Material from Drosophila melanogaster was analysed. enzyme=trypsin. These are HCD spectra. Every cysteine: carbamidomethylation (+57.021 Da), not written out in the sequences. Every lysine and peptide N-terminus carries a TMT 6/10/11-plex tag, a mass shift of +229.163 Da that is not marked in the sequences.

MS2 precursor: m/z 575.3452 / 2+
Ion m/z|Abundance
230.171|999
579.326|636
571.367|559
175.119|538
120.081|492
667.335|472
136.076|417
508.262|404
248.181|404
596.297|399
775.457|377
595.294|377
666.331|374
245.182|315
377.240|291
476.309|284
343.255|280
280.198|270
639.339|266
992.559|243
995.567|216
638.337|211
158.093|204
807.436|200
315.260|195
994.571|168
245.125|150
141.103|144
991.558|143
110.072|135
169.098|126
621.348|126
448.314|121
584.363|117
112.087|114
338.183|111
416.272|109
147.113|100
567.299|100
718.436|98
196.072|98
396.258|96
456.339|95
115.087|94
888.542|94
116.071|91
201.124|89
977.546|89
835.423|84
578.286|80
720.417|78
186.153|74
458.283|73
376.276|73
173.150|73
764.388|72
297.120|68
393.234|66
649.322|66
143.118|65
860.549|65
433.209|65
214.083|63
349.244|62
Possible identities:
- ILDFGLSR (99%)
Modifications: only the fixed ones
Calculated monoisotopic mass: 1148.6756 Da
Bond coverage: 7 of 7
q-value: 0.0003
From protein: Putative mitogen-activated protein kinase 14C (p38c, P83100)
Observed mass: 1148.676 Da
Explained peaks:
175.119: y1
579.326: y5
807.436: y7
343.255: b1
456.339: b2
571.367: b3
718.436: b4
775.457: b5
888.542: b6
158.093: y1-NH3
245.125: y2-NH3
315.260: a1
860.549: a6
433.209: internal LDFG
112.087: R-NH3 immonium
120.081: F immonium
230.171: cleaved tag